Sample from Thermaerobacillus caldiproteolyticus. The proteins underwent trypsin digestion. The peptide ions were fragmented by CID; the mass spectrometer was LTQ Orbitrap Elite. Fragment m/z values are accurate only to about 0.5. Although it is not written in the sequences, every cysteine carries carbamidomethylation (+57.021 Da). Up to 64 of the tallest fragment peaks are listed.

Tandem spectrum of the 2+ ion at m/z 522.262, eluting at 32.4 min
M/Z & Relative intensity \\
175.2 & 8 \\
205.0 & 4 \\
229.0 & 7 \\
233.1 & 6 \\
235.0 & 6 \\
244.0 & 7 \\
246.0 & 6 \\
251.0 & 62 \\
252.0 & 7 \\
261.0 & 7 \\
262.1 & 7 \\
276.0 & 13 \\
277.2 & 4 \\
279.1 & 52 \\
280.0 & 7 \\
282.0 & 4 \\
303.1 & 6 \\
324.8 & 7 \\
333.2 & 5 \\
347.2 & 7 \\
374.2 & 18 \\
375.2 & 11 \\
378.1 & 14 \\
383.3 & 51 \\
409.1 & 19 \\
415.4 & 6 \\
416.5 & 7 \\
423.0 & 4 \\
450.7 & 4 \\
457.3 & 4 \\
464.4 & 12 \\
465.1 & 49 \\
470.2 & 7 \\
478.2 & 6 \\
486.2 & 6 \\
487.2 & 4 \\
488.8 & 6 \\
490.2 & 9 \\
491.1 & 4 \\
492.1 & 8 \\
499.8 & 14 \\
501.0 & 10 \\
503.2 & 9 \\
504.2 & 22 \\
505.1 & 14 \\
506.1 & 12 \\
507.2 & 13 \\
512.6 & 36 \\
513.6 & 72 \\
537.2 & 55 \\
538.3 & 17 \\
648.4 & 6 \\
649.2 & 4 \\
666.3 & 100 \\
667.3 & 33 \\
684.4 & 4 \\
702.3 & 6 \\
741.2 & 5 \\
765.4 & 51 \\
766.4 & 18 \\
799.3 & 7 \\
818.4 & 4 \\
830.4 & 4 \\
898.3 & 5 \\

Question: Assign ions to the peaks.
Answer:
mz,ion
175.2,y1
251.0,a2
261.0,b2-H2O
279.1,b2
303.1,y2
374.2,y3
378.1,b3
383.3,y6++
465.1,y7++
507.2,b4
513.6,precursor-H2O++
537.2,y4
538.3,y4 13C
648.4,y5-H2O
666.3,y5
667.3,y5 13C
741.2,b6
765.4,y6
766.4,y6 13C

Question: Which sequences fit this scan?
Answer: DYVEYAKR
Probability correct: 0.99
Alternative assignments: nothing close

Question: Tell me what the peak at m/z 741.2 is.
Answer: You are looking at b6 at m/z 741.2, which corresponds to the first 6 residues (DYVEYA), charge 1+.

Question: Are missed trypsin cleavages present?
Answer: No cut occurred after K7, so the count is 1.

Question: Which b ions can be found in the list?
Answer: b2, b3, b4 and b6.

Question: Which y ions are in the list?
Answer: y1, y2, y3, y4, y5, y6 and y7.